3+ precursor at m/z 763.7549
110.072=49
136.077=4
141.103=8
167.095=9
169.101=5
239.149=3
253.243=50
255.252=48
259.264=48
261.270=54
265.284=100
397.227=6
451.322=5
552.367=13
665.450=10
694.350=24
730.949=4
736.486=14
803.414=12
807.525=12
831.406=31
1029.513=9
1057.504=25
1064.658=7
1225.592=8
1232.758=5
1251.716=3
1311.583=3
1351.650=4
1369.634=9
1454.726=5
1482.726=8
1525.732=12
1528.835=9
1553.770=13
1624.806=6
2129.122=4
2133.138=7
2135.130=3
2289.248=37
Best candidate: [TMTpro]-SNMGHPEPASGLAALTK[TMTpro] (0.99)
Chemical formula: C87[13C]14H167N23[15N]4O30S
Theoretical neutral mass: 2288.2444 Da
Precursor mass error: -0.7 ppm
Intensity explained: 44%
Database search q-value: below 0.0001
Observed mass: 2288.243 Da
Order not fixed by the main ion series: S1-G4, P6-E7, P8-A9, S10-G11
Peak labels: imm H (110.07), y1 (451.32), y2 (552.37), y3 (665.45), b4 (694.35), y4 (736.49), a5 (803.41), y5 (807.53), b5 (831.41), a7 (1029.51), b7 (1057.50), y8 (1064.66), b9 (1225.59), y10 (1232.76), b11-H2O (1351.65), b11 (1369.63), a12 (1454.73), b12 (1482.73), b13 (1553.77), b14 (1624.81), precursor (2289.25)

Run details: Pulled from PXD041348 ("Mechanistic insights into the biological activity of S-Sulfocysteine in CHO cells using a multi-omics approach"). organism=Cricetulus griseus. Experimental condition: run type: fraction series; strain: CHO-K1 GS; material: cells; extract: tryptic peptides, high pH reversed-phase fraction; fraction: fraction 3. For digestion, trypsin was used. Instrument | timsTOF Pro.